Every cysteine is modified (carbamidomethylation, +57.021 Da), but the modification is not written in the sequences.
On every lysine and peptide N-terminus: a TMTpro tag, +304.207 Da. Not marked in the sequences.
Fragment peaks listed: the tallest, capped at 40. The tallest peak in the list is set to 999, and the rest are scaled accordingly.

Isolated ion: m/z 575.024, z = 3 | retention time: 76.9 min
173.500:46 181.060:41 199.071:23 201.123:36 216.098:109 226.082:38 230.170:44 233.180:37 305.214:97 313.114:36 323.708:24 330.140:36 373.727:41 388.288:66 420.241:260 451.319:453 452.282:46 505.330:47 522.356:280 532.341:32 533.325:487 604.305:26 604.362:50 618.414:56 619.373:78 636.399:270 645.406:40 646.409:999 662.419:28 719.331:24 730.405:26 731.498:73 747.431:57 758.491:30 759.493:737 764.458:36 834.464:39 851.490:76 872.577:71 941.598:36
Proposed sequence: DILLISQNAK
Probability correct: 0.99
Modified residues: only the fixed ones
Theoretical neutral mass: 1722.0537 Da
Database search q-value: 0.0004
Neutral mass: 1722.050 Da
Residues the ladder does not order: none
What each peak is:
b3: 646.409
b4: 759.493
b2: 533.325
y1: 451.319
y2: 522.356
y3: 636.399
b1: 420.241
internal-SQ: 216.098
tag ion: 305.214
y3-17: 619.373
y5: 851.490
a4: 731.498
b5: 872.577
y4-17: 747.431
a3: 618.414
a2: 505.330
y5-17: 834.464
y4: 764.458
internal-IS: 201.123
internal-SQN: 330.140
b6-18: 941.598

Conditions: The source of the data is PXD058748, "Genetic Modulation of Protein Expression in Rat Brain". Sample origin: Rattus norvegicus. Digestion was done with trypsin. Acquisition details: instrument Orbitrap Fusion, fragmentation HCD.